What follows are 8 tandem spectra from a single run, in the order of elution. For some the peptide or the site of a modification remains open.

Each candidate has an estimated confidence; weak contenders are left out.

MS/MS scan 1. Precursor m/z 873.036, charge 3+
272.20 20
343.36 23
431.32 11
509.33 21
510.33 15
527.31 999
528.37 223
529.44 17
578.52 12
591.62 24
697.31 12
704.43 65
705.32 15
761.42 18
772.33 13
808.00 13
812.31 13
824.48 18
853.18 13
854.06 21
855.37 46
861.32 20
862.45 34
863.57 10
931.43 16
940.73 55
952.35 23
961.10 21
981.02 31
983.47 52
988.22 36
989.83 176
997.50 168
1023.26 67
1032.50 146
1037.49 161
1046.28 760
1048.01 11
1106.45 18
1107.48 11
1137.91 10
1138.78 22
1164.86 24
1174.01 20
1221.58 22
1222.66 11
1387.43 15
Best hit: [TMT6plex]-SNC[Carbamidomethyl]LGTDEDSQDS[Phospho]SDGIPSAPR (0.35) / [TMT6plex]-SNC[Carbamidomethyl]LGTDEDS[Phospho]QDSSDGIPSAPR (0.30) / [TMT6plex]-SNC[Carbamidomethyl]LGTDEDSQDSS[Phospho]DGIPSAPR (0.30)
Too few site-determining ions to place the modification firmly.
Annotated peaks, taking the likeliest candidate:
272.20 20 unassigned
343.36 23 y3
431.32 11 b2
509.33 21 y5-H2O
510.33 15 unassigned
527.31 999 y5
528.37 223 y5 isotope
529.44 17 unassigned
578.52 12 unassigned
591.62 24 y11 2+
697.31 12 unassigned
704.43 65 b4
705.32 15 b4 isotope
761.42 18 b5
772.33 13 unassigned
808.00 13 unassigned
812.31 13 unassigned
824.48 18 unassigned
853.18 13 unassigned
854.06 21 unassigned
855.37 46 unassigned
861.32 20 unassigned
862.45 34 b6
863.57 10 b6 isotope
931.43 16 unassigned
940.73 55 b16-H3PO4 2+
952.35 23 unassigned
961.10 21 b15 2+
981.02 31 unassigned
983.47 52 unassigned
988.22 36 unassigned
989.83 176 b16 2+
997.50 168 unassigned
1023.26 67 unassigned
1032.50 146 unassigned
1037.49 161 unassigned
1046.28 760 b17 2+
1048.01 11 unassigned
1106.45 18 unassigned
1107.48 11 unassigned
1137.91 10 unassigned
1138.78 22 unassigned
1164.86 24 unassigned
1174.01 20 unassigned
1221.58 22 b9
1222.66 11 b9 isotope
1387.43 15 unassigned

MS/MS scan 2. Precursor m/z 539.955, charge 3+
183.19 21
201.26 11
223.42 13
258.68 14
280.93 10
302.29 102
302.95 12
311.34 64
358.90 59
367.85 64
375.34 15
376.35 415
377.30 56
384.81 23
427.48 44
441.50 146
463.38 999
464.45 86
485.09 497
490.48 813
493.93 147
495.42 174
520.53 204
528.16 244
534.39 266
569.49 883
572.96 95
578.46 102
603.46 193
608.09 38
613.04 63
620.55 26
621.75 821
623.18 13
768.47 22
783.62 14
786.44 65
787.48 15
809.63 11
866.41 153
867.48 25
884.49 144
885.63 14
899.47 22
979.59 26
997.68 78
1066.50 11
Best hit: [TMT6plex]-TIS[Phospho]DGTISASK[TMT6plex] (0.90) / [TMT6plex]-T[Phospho]ISDGTISASK[TMT6plex] (0.05)
Too few site-determining ions to place the modification firmly.
Annotated peaks, taking the likeliest candidate:
183.19 21 unassigned
201.26 11 unassigned
223.42 13 unassigned
258.68 14 unassigned
280.93 10 unassigned
302.29 102 unassigned
302.95 12 unassigned
311.34 64 y4 2+
358.90 59 y5-H2O 2+
367.85 64 y5 2+
375.34 15 unassigned
376.35 415 y1
377.30 56 y1 isotope
384.81 23 unassigned
427.48 44 unassigned
441.50 146 unassigned
463.38 999 y2
464.45 86 y2 isotope
485.09 497 unassigned
490.48 813 b7-H2O 2+
493.93 147 b8-H3PO4 2+
495.42 174 y8-H2O 2+
520.53 204 unassigned
528.16 244 unassigned
534.39 266 y3
569.49 883 b9-H2O 2+
572.96 95 b10-H3PO4 2+
578.46 102 b9 2+
603.46 193 y4-H2O
608.09 38 unassigned
613.04 63 b10-H2O 2+
620.55 26 unassigned
621.75 821 b10 2+
623.18 13 unassigned
768.47 22 unassigned
783.62 14 unassigned
786.44 65 b6-H3PO4
787.48 15 b6-H3PO4 isotope
809.63 11 unassigned
866.41 153 b6-H2O
867.48 25 b6-H2O isotope
884.49 144 b6
885.63 14 b6 isotope
899.47 22 b7-H3PO4
979.59 26 b7-H2O
997.68 78 b7
1066.50 11 unassigned

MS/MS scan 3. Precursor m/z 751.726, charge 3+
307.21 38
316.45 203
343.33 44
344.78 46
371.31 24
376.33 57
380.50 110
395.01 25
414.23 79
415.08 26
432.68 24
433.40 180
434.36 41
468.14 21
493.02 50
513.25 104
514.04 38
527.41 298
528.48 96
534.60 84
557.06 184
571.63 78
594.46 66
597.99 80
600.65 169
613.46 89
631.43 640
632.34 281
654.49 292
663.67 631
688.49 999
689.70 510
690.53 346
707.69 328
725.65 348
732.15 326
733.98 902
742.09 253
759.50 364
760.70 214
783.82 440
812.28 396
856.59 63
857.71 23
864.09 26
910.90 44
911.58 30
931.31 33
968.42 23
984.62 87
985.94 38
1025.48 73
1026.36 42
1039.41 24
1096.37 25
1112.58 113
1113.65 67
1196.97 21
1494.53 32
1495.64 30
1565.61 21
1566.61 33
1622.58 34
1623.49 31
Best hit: [TMT6plex]-LALSQNQQSS[Phospho]GAAGPTGK[TMT6plex] (0.85) / [TMT6plex]-LALSQNQQS[Phospho]SGAAGPTGK[TMT6plex] (0.15)
Too few site-determining ions to place the modification firmly.
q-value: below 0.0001
Annotated peaks, taking the likeliest candidate:
307.21 38 unassigned
316.45 203 y4 2+
343.33 44 b1
344.78 46 y5 2+
371.31 24 unassigned
376.33 57 y1
380.50 110 y6 2+
395.01 25 unassigned
414.23 79 b2
415.08 26 b2 isotope
432.68 24 unassigned
433.40 180 y2
434.36 41 y2 isotope
468.14 21 unassigned
493.02 50 unassigned
513.25 104 unassigned
514.04 38 unassigned
527.41 298 b3
528.48 96 b3 isotope
534.60 84 unassigned
557.06 184 b8 2+
571.63 78 unassigned
594.46 66 unassigned
597.99 80 unassigned
600.65 169 b9 2+
613.46 89 y4-H2O
631.43 640 y4
632.34 281 y4 isotope
654.49 292 unassigned
663.67 631 b11-H3PO4 2+
688.49 999 y5
689.70 510 unassigned
690.53 346 unassigned
707.69 328 y13-H3PO4 2+
725.65 348 unassigned
732.15 326 unassigned
733.98 902 unassigned
742.09 253 unassigned
759.50 364 y6
760.70 214 unassigned
783.82 440 b13 2+
812.28 396 b14 2+
856.59 63 b6
857.71 23 b6 isotope
864.09 26 y15 2+
910.90 44 b16 2+
911.58 30 unassigned
931.31 33 unassigned
968.42 23 unassigned
984.62 87 b7
985.94 38 unassigned
1025.48 73 unassigned
1026.36 42 unassigned
1039.41 24 unassigned
1096.37 25 unassigned
1112.58 113 b8
1113.65 67 b8 isotope
1196.97 21 unassigned
1494.53 32 unassigned
1495.64 30 unassigned
1565.61 21 unassigned
1566.61 33 unassigned
1622.58 34 unassigned
1623.49 31 unassigned

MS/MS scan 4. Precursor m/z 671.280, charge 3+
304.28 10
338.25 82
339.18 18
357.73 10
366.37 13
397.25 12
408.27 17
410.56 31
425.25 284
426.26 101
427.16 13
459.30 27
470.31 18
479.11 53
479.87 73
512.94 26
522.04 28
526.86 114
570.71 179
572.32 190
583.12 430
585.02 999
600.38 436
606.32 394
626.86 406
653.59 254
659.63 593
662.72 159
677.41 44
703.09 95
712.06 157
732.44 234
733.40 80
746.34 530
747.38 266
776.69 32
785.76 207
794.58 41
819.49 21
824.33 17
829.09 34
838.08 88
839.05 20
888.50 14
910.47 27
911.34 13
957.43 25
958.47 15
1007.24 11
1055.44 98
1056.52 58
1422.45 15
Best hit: [TMT6plex]-TQTGDSS[Phospho]S[Phospho]ISSFSYR (0.80) / [TMT6plex]-TQTGDS[Phospho]SS[Phospho]ISSFSYR (0.10)
Too few site-determining ions to place the modification firmly.
Annotated peaks, taking the likeliest candidate:
304.28 10 unassigned
338.25 82 y2
339.18 18 unassigned
357.73 10 unassigned
366.37 13 unassigned
397.25 12 unassigned
408.27 17 unassigned
410.56 31 unassigned
425.25 284 y3
426.26 101 y3 isotope
427.16 13 unassigned
459.30 27 b2
470.31 18 unassigned
479.11 53 unassigned
479.87 73 unassigned
512.94 26 unassigned
522.04 28 unassigned
526.86 114 unassigned
570.71 179 unassigned
572.32 190 y4
583.12 430 unassigned
585.02 999 b9-H3PO4 2+
600.38 436 b4-NH3
606.32 394 unassigned
626.86 406 unassigned
653.59 254 unassigned
659.63 593 unassigned
662.72 159 unassigned
677.41 44 b10 2+
703.09 95 unassigned
712.06 157 b11-H2O 2+
732.44 234 b5
733.40 80 b5 isotope
746.34 530 y6
747.38 266 y6 isotope
776.69 32 unassigned
785.76 207 b12-H2O 2+ or b12-NH3 2+
794.58 41 b12 2+
819.49 21 b6
824.33 17 unassigned
829.09 34 b13-H2O 2+
838.08 88 b13 2+
839.05 20 unassigned
888.50 14 b7-H3PO4
910.47 27 b14-H2O 2+
911.34 13 unassigned
957.43 25 unassigned
958.47 15 unassigned
1007.24 11 unassigned
1055.44 98 b8-H3PO4
1056.52 58 b8-H3PO4 isotope
1422.45 15 unassigned

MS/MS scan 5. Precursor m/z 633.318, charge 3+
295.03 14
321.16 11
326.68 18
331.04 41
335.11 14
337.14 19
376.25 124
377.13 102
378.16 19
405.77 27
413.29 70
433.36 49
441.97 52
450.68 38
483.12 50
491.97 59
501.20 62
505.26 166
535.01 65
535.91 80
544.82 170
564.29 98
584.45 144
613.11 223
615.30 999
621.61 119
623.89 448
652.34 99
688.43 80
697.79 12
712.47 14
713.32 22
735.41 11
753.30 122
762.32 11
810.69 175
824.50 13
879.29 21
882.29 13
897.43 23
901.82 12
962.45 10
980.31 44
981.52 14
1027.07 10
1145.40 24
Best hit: [TMT6plex]-SNS[Phospho]LVSTFTM[Oxidation]EK[TMT6plex] (0.65) / [TMT6plex]-S[Phospho]NSLVSTFTM[Oxidation]EK[TMT6plex] (0.35)
Too few site-determining ions to place the modification firmly.
Annotated peaks, taking the likeliest candidate:
295.03 14 unassigned
321.16 11 unassigned
326.68 18 unassigned
331.04 41 unassigned
335.11 14 unassigned
337.14 19 unassigned
376.25 124 y1
377.13 102 unassigned
378.16 19 unassigned
405.77 27 b5 2+
413.29 70 b2-H2O
433.36 49 unassigned
441.97 52 unassigned
450.68 38 unassigned
483.12 50 unassigned
491.97 59 unassigned
501.20 62 y6 2+
505.26 166 y2
535.01 65 unassigned
535.91 80 y7-H2O 2+
544.82 170 y7 2+
564.29 98 b8-H2O 2+
584.45 144 unassigned
613.11 223 unassigned
615.30 999 unassigned
621.61 119 unassigned
623.89 448 b9 2+
652.34 99 y3
688.43 80 b10-H2O 2+
697.79 12 unassigned
712.47 14 unassigned
713.32 22 b11-H3PO4 2+
735.41 11 unassigned
753.30 122 y4
762.32 11 unassigned
810.69 175 unassigned
824.50 13 unassigned
879.29 21 unassigned
882.29 13 unassigned
897.43 23 b6
901.82 12 unassigned
962.45 10 unassigned
980.31 44 unassigned
981.52 14 unassigned
1027.07 10 unassigned
1145.40 24 b8

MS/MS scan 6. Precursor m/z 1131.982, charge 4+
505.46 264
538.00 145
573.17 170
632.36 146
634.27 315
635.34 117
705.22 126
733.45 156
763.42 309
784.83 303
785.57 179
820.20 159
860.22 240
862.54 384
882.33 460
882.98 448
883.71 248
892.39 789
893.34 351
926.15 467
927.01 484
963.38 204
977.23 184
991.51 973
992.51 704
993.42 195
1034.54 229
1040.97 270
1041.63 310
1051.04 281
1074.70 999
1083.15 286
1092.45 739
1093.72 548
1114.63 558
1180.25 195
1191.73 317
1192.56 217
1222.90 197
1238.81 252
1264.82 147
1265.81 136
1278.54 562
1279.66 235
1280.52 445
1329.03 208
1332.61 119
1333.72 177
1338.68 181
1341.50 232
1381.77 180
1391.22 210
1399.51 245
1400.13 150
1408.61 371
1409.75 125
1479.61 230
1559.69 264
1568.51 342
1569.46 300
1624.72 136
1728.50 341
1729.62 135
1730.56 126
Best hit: [TMT6plex]-LSSSEETESTQC[Carbamidomethyl]C[Carbamidomethyl]PGS[Phospho]PVAQTESPC[Carbamidomethyl]DLSSIVEEENTDR (0.90) / [TMT6plex]-LSSSEETESTQC[Carbamidomethyl]C[Carbamidomethyl]PGSPVAQTES[Phospho]PC[Carbamidomethyl]DLSSIVEEENTDR (0.05)
Too few site-determining ions to place the modification firmly.
Annotated peaks, taking the likeliest candidate:
505.46 264 y4
538.00 145 unassigned
573.17 170 unassigned
632.36 146 unassigned
634.27 315 y5
635.34 117 y5 isotope
705.22 126 unassigned
733.45 156 b5
763.42 309 y6
784.83 303 unassigned
785.57 179 unassigned
820.20 159 unassigned
860.22 240 unassigned
862.54 384 b6
882.33 460 y15 2+
882.98 448 unassigned
883.71 248 unassigned
892.39 789 y7
893.34 351 y7 isotope
926.15 467 y16 2+
927.01 484 unassigned
963.38 204 b7
977.23 184 unassigned
991.51 973 y8
992.51 704 y8 isotope
993.42 195 unassigned
1034.54 229 unassigned
1040.97 270 y18 2+
1041.63 310 unassigned
1051.04 281 unassigned
1074.70 999 unassigned
1083.15 286 unassigned
1092.45 739 b8
1093.72 548 unassigned
1114.63 558 unassigned
1180.25 195 unassigned
1191.73 317 y10
1192.56 217 y10 isotope
1222.90 197 b20 2+
1238.81 252 y22 2+
1264.82 147 unassigned
1265.81 136 unassigned
1278.54 562 y11
1279.66 235 y11 isotope
1280.52 445 b10
1329.03 208 b22-H2O 2+
1332.61 119 b23-H3PO4 2+
1333.72 177 unassigned
1338.68 181 unassigned
1341.50 232 y24-H2O 2+
1381.77 180 b23 2+
1391.22 210 unassigned
1399.51 245 y25 2+
1400.13 150 unassigned
1408.61 371 b11
1409.75 125 b11 isotope
1479.61 230 y26 2+
1559.69 264 unassigned
1568.51 342 b12
1569.46 300 b12 isotope
1624.72 136 unassigned
1728.50 341 b13
1729.62 135 b13 isotope
1730.56 126 unassigned

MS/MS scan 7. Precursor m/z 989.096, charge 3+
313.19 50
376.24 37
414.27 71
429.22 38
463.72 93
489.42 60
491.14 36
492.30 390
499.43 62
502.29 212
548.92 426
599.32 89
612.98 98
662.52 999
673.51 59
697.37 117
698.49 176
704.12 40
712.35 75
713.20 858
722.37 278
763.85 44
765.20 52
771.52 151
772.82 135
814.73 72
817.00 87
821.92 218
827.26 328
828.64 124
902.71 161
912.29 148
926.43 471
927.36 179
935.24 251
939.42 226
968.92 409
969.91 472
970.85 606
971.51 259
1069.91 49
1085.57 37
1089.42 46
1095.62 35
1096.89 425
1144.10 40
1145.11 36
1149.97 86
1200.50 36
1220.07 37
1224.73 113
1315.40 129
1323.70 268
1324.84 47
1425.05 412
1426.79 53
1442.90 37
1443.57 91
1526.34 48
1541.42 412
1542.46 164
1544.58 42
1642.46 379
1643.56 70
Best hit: [TMT6plex]-ASNPVEVGIQVTPEDDDC[Carbamidomethyl]LS[Phospho]TSS[Phospho]R (0.35) / [TMT6plex]-ASNPVEVGIQVTPEDDDC[Carbamidomethyl]LS[Phospho]TS[Phospho]SR (0.35) / [TMT6plex]-ASNPVEVGIQVTPEDDDC[Carbamidomethyl]LSTS[Phospho]S[Phospho]R (0.10) / [TMT6plex]-ASNPVEVGIQVTPEDDDC[Carbamidomethyl]LST[Phospho]S[Phospho]SR (0.10)
Too few site-determining ions to place the modification firmly.
Annotated peaks, taking the likeliest candidate:
313.19 50 unassigned
376.24 37 unassigned
414.27 71 unassigned
429.22 38 y3
463.72 93 b7 2+
489.42 60 unassigned
491.14 36 unassigned
492.30 390 b8 2+
499.43 62 unassigned
502.29 212 b3
548.92 426 b9 2+
599.32 89 b4
612.98 98 b10 2+
662.52 999 b11 2+
673.51 59 unassigned
697.37 117 y5
698.49 176 b5
704.12 40 unassigned
712.35 75 y6-H3PO4
713.20 858 b12 2+
722.37 278 y12-H3PO4 2+
763.85 44 unassigned
765.20 52 unassigned
771.52 151 y12 2+
772.82 135 y13-H3PO4 2+
814.73 72 unassigned
817.00 87 b14-H2O 2+
821.92 218 y13 2+
827.26 328 b6
828.64 124 unassigned
902.71 161 unassigned
912.29 148 unassigned
926.43 471 b7
927.36 179 b7 isotope
935.24 251 y15 2+
939.42 226 unassigned
968.92 409 unassigned
969.91 472 unassigned
970.85 606 unassigned
971.51 259 y17-H3PO4 2+
1069.91 49 unassigned
1085.57 37 y19-H3PO4 2+
1089.42 46 unassigned
1095.62 35 unassigned
1096.89 425 unassigned
1144.10 40 unassigned
1145.11 36 unassigned
1149.97 86 unassigned
1200.50 36 y9
1220.07 37 b21-H3PO4 2+
1224.73 113 b10
1315.40 129 y10
1323.70 268 b11
1324.84 47 b11 isotope
1425.05 412 unassigned
1426.79 53 unassigned
1442.90 37 unassigned
1443.57 91 y12-H3PO4
1526.34 48 unassigned
1541.42 412 y12
1542.46 164 y12 isotope
1544.58 42 y13-H3PO4
1642.46 379 y13
1643.56 70 unassigned

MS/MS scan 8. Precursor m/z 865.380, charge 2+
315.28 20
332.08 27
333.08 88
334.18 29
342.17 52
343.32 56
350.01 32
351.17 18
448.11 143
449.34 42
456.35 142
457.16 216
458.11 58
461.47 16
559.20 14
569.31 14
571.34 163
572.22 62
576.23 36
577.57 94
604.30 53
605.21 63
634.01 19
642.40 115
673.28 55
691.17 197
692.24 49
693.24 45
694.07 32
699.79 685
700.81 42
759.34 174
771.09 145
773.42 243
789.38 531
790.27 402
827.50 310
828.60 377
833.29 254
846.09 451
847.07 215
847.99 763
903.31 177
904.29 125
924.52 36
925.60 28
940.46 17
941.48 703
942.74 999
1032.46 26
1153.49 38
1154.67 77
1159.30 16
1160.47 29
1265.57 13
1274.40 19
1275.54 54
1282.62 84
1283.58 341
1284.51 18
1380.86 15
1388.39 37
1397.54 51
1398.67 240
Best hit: [TMT6plex]-LLDQQNPDEDFS[Phospho] (0.99)
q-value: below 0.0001
Annotated peaks:
315.28 20 a1
332.08 27 unassigned
333.08 88 y2
334.18 29 unassigned
342.17 52 unassigned
343.32 56 b1
350.01 32 y3-H3PO4
351.17 18 unassigned
448.11 143 y3
449.34 42 unassigned
456.35 142 b2
457.16 216 unassigned
458.11 58 unassigned
461.47 16 unassigned
559.20 14 y4-H2O
569.31 14 unassigned
571.34 163 b3
572.22 62 b3 isotope
576.23 36 unassigned
577.57 94 unassigned
604.30 53 unassigned
605.21 63 unassigned
634.01 19 unassigned
642.40 115 unassigned
673.28 55 unassigned
691.17 197 y6-H3PO4
692.24 49 y5
693.24 45 unassigned
694.07 32 unassigned
699.79 685 unassigned
700.81 42 unassigned
759.34 174 unassigned
771.09 145 unassigned
773.42 243 unassigned
789.38 531 y6
790.27 402 unassigned
827.50 310 b5
828.60 377 unassigned
833.29 254 unassigned
846.09 451 unassigned
847.07 215 unassigned
847.99 763 unassigned
903.31 177 y7
904.29 125 y7 isotope
924.52 36 b6-NH3
925.60 28 unassigned
940.46 17 unassigned
941.48 703 b6
942.74 999 unassigned
1032.46 26 unassigned
1153.49 38 b8
1154.67 77 unassigned
1159.30 16 unassigned
1160.47 29 unassigned
1265.57 13 unassigned
1274.40 19 unassigned
1275.54 54 unassigned
1282.62 84 b9
1283.58 341 unassigned
1284.51 18 unassigned
1380.86 15 unassigned
1388.39 37 unassigned
1397.54 51 unassigned
1398.67 240 unassigned

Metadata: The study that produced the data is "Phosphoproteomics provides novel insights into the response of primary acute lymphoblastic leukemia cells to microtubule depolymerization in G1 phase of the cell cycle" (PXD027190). The sample material stems from Homo sapiens. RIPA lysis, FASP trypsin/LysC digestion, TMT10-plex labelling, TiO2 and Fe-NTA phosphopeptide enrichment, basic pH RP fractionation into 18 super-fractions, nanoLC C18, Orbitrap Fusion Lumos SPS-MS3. Sample details: strain: ALL-5 primary acute lymphoblastic leukemia cells; material: cells (G1 phase, elutriated); health: acute lymphoblastic leukemia; medium: Iscove's Modified Dulbecco's Medium with supplements; extract: phosphopeptide enriched (TiO2 and Fe-NTA). Digest: trypsin. Acquisition was done on Orbitrap Fusion Lumos. Low-resolution MS/MS; allow 0.5 m/z on fragment masses.